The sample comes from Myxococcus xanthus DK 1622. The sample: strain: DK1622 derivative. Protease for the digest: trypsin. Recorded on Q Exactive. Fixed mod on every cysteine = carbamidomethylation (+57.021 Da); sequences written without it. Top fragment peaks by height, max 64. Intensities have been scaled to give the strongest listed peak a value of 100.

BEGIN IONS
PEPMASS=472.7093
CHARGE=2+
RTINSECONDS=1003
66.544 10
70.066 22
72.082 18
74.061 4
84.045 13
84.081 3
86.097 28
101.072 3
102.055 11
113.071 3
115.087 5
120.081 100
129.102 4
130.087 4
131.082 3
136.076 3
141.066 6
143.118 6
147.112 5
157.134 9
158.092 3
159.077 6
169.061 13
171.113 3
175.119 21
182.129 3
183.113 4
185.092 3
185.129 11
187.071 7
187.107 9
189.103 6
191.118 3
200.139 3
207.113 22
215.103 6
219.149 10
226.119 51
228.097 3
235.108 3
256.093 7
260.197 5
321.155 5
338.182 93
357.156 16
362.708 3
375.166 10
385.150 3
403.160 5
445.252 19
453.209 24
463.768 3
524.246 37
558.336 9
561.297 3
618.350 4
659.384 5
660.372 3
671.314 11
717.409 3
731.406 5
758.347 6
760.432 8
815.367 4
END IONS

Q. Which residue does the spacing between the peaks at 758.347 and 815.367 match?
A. The distance between the peaks is 57.020, which fits the residue mass of glycine (G), 57.021.

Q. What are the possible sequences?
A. EGSFADYR
Probability correct: 99%

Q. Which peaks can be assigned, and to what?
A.
175.119	y1
338.182	y2
453.209	y3
524.246	y4
671.314	y5
758.347	y6
815.367	y7
187.071	b2
158.092	y1-NH3
321.155	y2-NH3
169.061	b2-H2O
256.093	b3-H2O
403.160	b4-H2O
102.055	a1
159.077	a2
207.113	int. SF-CO
235.108	int. SF
84.045	imm E-H2O
120.081	imm F
136.076	imm Y